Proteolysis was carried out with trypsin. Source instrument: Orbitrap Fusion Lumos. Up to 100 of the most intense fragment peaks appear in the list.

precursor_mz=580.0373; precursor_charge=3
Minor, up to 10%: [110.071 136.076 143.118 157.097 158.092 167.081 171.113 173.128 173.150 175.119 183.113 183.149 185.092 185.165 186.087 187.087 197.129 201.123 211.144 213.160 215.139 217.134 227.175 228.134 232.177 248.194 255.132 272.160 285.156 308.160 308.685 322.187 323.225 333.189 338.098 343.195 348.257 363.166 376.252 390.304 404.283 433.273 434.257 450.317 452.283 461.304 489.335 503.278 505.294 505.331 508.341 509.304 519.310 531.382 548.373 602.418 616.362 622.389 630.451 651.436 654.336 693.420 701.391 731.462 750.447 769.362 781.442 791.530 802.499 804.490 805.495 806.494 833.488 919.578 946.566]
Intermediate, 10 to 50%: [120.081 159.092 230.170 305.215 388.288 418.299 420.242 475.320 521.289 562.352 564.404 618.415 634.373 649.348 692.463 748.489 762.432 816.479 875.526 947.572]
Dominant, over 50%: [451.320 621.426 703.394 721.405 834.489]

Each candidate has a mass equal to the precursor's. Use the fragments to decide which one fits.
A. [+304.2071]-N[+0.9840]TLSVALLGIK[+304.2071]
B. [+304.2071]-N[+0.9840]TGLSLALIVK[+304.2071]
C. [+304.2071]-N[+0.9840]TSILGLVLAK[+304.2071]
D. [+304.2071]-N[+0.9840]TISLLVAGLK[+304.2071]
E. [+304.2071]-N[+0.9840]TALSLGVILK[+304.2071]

D. Matches among the b and y ions: 7 for A, 3 for B, 5 for C, 11 for D and 4 for E.

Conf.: 99%
Fragment annotation:
703.394  b4-H2O
451.320  y1
834.489  b5
721.405  b4
621.426  y3
947.572  b6
816.479  b5-H2O
692.463  y4
420.242  b1
564.404  y2
305.215  intact tag
521.289  b2
634.373  b3
806.494  a5
791.530  y5
919.578  a6
143.118  int VA-CO
171.113  int VA
228.134  int VAG
183.113  int IS-H2O
185.165  int LV-CO
197.129  int TI-H2O
213.160  int LV
201.123  int IS
616.362  b3-H2O
215.139  int TI
173.128  int IS-CO
503.278  b2-H2O
227.175  int LL